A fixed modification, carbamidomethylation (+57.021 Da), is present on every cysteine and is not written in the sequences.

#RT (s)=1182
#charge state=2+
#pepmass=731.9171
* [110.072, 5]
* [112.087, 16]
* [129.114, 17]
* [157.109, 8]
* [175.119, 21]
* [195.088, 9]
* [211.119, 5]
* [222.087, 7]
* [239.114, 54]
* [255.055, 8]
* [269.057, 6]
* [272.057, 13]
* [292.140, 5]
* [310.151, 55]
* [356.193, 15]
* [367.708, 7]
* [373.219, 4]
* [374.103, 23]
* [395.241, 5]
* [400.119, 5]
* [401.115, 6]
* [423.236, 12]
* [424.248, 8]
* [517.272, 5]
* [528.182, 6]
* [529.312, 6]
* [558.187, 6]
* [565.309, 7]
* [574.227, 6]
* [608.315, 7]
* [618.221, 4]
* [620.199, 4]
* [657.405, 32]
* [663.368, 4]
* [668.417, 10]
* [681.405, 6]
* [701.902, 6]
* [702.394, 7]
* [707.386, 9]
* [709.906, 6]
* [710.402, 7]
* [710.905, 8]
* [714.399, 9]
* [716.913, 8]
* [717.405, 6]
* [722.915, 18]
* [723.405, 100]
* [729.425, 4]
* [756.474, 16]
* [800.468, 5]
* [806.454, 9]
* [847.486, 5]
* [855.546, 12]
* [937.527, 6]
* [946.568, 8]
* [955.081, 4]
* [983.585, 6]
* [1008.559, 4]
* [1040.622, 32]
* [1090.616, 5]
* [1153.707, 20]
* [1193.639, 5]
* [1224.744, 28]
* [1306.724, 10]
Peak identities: 175.119 y1, 373.219 y3, 517.272 y5, 729.425 y7, 800.468 y8, 937.527 y9, 1008.559 y10, 1193.639 y12, 1306.724 y13, 663.368 b6, 367.708 b7^2, 847.486 b8, 424.248 b8^2, 946.568 b9, 1090.616 b11, 157.109 y1-H2O, 356.193 y3-NH3, 129.114 a1, 722.915 precursor-H2O^2, 723.405 precursor-NH3^2, 110.072 H immonium, 112.087 R-NH3 immonium
Candidate: RLNAAHALVGSPTR
Probability: 99%
Not ruled out: none in contention
PTMs: none
Monoisotopic mass: 1461.8164 Da
Mass error: +2.2 ppm
Intensity explained: 36%
Backbone bonds with an ion: 10 of 13
Species: Frankia alni
Order taken from the database: N3-A4, G10-S11, P12-T13

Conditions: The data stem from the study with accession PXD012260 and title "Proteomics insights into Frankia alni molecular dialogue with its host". The analysed material came from Frankia alni ACN14a. Sample details: strain: ACN14a. Proteolysis was carried out with trypsin. The spectra were recorded on Q Exactive.